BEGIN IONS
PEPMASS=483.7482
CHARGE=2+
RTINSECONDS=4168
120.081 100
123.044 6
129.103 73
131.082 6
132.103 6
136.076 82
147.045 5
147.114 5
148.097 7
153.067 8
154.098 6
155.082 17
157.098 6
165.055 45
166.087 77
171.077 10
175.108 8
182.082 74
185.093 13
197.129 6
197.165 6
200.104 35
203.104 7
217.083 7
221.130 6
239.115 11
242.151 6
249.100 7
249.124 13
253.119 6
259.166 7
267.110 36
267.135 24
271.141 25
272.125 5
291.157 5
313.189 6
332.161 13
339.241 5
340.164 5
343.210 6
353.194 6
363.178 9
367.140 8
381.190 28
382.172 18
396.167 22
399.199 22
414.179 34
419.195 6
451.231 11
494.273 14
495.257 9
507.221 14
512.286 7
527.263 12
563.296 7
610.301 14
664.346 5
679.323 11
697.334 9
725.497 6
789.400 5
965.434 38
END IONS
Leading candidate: QAAQLSTTF
Match probability: 99%
Next best: none close
Mods: none
Elemental formula: C42H67N11O15
Theoretical neutral mass: 965.4818 Da
Precursor error: +0.0 ppm
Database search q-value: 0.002
Protein: Guanylate-binding protein 5 (GBP5, Q96PP8)
Stretches of unproven order: Q1-A2, S6-T7
Peak assignments: 120.081 = immonium F; 166.087 = y1; 200.104 = b2; 249.124 = y2-H2O; 267.135 = y2; 271.141 = b3; 313.189 = internal AQL; 381.190 = b4-H2O; 382.172 = b4-NH3; 399.199 = b4; 494.273 = b5-H2O; 495.257 = b5-NH3; 512.286 = b5

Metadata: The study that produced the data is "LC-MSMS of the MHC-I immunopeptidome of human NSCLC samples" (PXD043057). Organism of origin: Homo sapiens. Experimental condition: material: lung tumor tissue; clinical group: non-small cell lung carcinoma; extract: MHC class I immunoprecipitation (W6/32), eluted peptides. No enzymatic digestion preceded the measurement of these peptides. The experiment used orbitrap as its mass spectrometer.